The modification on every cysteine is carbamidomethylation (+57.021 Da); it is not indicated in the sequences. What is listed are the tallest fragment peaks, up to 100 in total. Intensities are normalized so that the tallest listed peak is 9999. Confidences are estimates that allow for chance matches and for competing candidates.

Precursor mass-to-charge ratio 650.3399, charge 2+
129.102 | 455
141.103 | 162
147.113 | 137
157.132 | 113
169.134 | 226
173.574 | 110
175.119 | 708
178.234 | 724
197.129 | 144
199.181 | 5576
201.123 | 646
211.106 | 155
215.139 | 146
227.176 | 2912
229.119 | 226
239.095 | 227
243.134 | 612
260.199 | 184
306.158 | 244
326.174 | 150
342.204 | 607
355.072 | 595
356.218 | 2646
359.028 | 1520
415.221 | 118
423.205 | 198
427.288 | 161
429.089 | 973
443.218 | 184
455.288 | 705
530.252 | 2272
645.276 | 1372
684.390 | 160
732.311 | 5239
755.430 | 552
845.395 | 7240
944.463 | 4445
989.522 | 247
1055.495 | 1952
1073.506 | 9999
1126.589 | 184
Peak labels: y1+ +R = 175.119; y2+ +M = 306.158; y3+ +H = 443.218; y4+ +S = 530.252; y5+ +D = 645.276; y6+ +S = 732.311; y7+ +L = 845.395; y7++ = 423.205; y8+ +V = 944.463; y9+ +E = 1073.506; b2+ +LI = 227.176; b3+ +E = 356.218; b4+ +V = 455.288; y9-H2O+ = 1055.495; a2+ = 199.181; int LS = 201.123; int EV-H2O = 211.106; int IE-CO = 215.139; int EV = 229.119; int IE = 243.134; int IEV = 342.204; int VLSD = 415.221
Shortlist:
- LIEVLSDSHMR: 99%
Modified residues: none
Formula: C55H94N16O18S
Calculated monoisotopic mass: 1298.6653 Da
Cleavages seen: 9 of 10
Measured neutral mass: 1298.665 Da
Residues whose order the peaks leave open: none

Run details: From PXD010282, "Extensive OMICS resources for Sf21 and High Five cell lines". Species listed for the study: Spodoptera frugiperda and Trichoplusia ni. Conditions of this sample: strain: High Five; material: cells; extract: tryptic peptides, high pH reversed-phase prefractionated; method: MaxQuant Andromeda peak list, HCD FTMS. Protein digestion was performed with trypsin. Fragments with a clear isotope pattern were recalculated as singly charged ions.